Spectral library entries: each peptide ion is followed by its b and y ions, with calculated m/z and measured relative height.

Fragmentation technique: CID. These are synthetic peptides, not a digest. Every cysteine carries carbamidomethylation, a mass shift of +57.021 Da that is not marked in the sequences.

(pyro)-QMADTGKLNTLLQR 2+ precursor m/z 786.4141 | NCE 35
572.346|1000 <y10²⁺>
857.520|900 <y7>
744.436|670 <y6>
1042.637|280 <y9>
630.393|260 <y5>
530.192|190 <b5>
529.346|150 <y4>
416.262|140 <y3>
1043.483|130 <b10>
828.392|120 <b8>
522.245|110 <b10²⁺>
985.615|110 <y8>
493.311|90 <y8²⁺>
665.378|80 <y12²⁺>
303.178|60 <y2>
629.859|60 <y11²⁺>
942.435|60 <b9>
1143.684|60 <y10>
587.213|50 <b6>
429.144|30 <b4>
314.117|20 <b3>
715.308|20 <b7>
1269.651|20 <b12>
1397.709|20 <b13>
699.358|10 <b13²⁺>
730.898|10 <y13²⁺>
1156.567|10 <b11>
1258.711|10 <y11>

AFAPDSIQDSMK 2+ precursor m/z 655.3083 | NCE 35
510.737|1000 <y9²⁺>
546.255|720 <y10²⁺>
1020.467|634 <y9>
1091.504|146 <y10>
290.150|134 <b3>
219.113|98 <b2>
1163.504|49 <b11>
608.271|37 <y5>
619.790|37 <y11²⁺>
702.346|37 <b7>
808.387|37 <y7>
830.404|37 <b8>
365.185|24 <y3>
480.212|24 <y4>
923.414|24 <y8>
462.211|12 <y8²⁺>
589.262|12 <b6>
721.355|12 <y6>
945.431|12 <b9>

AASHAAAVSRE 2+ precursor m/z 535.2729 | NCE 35
632.336|1000 <y6>
420.720|750 <y8²⁺>
703.373|730 <y7>
438.210|490 <b5>
461.746|490 <b10²⁺>
464.236|440 <y9²⁺>
561.299|410 <y5>
391.194|320 <y3>
490.262|290 <y4>
509.247|250 <b6>
679.352|210 <b8>
367.172|200 <b4>
281.153|170 <y5²⁺>
499.754|170 <y10²⁺>
580.284|140 <b7>
840.432|60 <y8>
304.162|50 <y2>
927.464|50 <y9>
766.384|40 <b9>
230.114|20 <b3>
340.180|20 <b8²⁺>
922.485|10 <b10>

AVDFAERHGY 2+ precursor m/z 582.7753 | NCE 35
497.723|1000 <y8²⁺>
440.209|930 <y7²⁺>
492.238|780 <b9²⁺>
732.342|620 <y6>
994.438|500 <y8>
661.305|450 <y5>
532.263|440 <y4>
463.728|340 <b8²⁺>
789.389|330 <b7>
879.411|290 <y7>
286.140|250 <b3>
376.162|210 <y3>
547.257|210 <y9²⁺>
926.448|210 <b8>
239.103|100 <y2>
504.245|100 <b5>
433.208|70 <b4>
633.288|70 <b6>
171.113|50 <b2>
366.675|50 <y6²⁺>
182.081|30 <y1>
983.469|20 <b9>
395.198|10 <b7²⁺>

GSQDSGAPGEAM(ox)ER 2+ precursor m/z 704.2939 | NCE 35
805.351|1000 <y7>
603.237|360 <b7>
933.409|110 <y9>
522.234|80 <y4>
568.238|80 <y11²⁺>
876.388|70 <y8>
1020.441|60 <y10>
886.354|50 <b10>
475.178|40 <b5>
632.267|40 <y12²⁺>
1135.468|40 <y11>
388.146|30 <b4>
451.197|30 <y3>
532.200|20 <b6>
957.391|20 <b11>
1233.469|10 <b13>